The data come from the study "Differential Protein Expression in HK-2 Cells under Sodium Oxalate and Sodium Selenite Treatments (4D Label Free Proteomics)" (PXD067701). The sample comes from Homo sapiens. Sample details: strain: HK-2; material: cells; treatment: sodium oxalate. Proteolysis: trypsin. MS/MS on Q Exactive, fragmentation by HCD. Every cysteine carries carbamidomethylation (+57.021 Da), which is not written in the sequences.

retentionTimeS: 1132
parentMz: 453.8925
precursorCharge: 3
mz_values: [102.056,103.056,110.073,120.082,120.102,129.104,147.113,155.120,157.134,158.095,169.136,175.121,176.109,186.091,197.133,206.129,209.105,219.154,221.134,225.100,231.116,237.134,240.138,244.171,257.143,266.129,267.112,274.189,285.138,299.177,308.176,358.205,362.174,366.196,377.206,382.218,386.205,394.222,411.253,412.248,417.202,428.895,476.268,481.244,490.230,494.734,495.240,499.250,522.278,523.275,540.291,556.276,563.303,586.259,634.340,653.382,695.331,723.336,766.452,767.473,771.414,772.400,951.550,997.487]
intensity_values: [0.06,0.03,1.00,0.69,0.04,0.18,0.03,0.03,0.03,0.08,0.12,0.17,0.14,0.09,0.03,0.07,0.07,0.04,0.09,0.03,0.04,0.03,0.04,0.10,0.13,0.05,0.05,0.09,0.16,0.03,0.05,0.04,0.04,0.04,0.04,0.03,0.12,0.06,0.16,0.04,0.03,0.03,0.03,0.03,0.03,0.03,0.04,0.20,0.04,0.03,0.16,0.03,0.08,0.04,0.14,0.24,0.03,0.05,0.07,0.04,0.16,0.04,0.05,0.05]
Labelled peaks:
- y1 +R, 175.121
- y3 +AM, 377.206
- y4 +V, 476.268
- y5 +S, 563.303
- y6 +A, 634.340
- y7 +H, 771.414
- y7^2, 386.205
- y9 +PE, 997.487
- y9^2, 499.250
- y10^2 +N, 556.276
- y1-NH3, 158.095
- b2-H2O, 231.116
- a2, 221.134
- int HA, 209.105
- int EH, 267.112
- E immonium, 102.056
- H immonium, 110.073
- F immonium, 120.082
Best hit: FTNPEHASVAMR
Match confidence: firm, 99%
Other candidates: none
Mods: none
Molecular formula: C58H90N18O18S
Precursor mass error: +11.4 ppm
Cleavages seen: 8 of 11
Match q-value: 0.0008
Protein match: RNA-binding protein 3 (RBM3, P98179)
Cleavage: one end was not made by the enzyme